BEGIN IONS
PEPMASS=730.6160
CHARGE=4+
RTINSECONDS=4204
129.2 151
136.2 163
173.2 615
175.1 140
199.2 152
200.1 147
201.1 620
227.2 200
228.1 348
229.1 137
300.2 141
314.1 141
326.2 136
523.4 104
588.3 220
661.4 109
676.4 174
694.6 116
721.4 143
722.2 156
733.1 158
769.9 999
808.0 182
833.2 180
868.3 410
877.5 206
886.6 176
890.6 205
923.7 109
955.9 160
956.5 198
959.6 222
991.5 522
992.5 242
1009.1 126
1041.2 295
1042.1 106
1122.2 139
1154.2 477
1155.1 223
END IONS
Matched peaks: nothing assigned
Best match: no reliable match
Precursor neutral mass: 2918.435 Da

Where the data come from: Cleaved with trypsin. MS2 spectra: HCD, acquired on Orbitrap Fusion. Fragment masses are of low resolution, good to about 0.5 m/z.